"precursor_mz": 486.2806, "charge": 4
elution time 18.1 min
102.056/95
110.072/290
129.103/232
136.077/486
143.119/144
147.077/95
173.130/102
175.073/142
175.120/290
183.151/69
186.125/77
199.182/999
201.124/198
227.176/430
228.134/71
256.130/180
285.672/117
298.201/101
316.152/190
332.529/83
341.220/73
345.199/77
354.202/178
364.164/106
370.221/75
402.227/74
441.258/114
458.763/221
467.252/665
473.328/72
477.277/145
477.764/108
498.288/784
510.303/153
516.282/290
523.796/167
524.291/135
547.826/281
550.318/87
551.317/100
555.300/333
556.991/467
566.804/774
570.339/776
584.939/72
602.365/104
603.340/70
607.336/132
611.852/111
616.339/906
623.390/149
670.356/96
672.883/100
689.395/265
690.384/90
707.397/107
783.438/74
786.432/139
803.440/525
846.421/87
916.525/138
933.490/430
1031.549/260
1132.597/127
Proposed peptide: SSVPGKNIIIPEHPGQIR (prob. 99%)
Chemical formula: C86H144N26O25 | Calculated monoisotopic mass: 1941.0796 Da | Matched intensity: 32% | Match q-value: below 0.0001 | Taxon: Acididesulfobacillus acetoxydans | Precursor neutral mass: 1941.093 Da | Order not shown by the fragments: P4-N7, P11-E12, P14-I17
Peak assignments: 102.056: immonium E; 110.072: immonium H; 147.077: a2; 175.073: b2; 175.120: y1; 256.130: b3-H2O; 285.672: y5++; 341.220: int. NII; 354.202: y6++; 364.164: int. PEH; 467.252: y8++; 510.303: int. PGKNI; 523.796: y9++; 556.991: y15+++; 570.339: y5; 623.390: int. PGKNII; 670.356: b7; 707.397: y6; 783.438: b8; 933.490: y8
Probable co-eluting peptide: LIVTDINSEAVKR, 3+, precursor 486.62. Ions: 227.176: b2; 602.365: y5; 689.395: y6; 803.440: y7; 916.525: y8; 1031.549: y9; 1132.597: y10

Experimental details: This one is from Acididesulfobacillus acetoxydans. Sample conditions: strain: DSM 29876; material: cells; medium: anoxic basal medium with glycerol and yeast extract; time: mid-exponential phase; treatment: sulfate as electron acceptor (20 mM sulfate). The digesting enzyme was trypsin. Fragmentation by HCD; spectra measured on Orbitrap Exploris 480.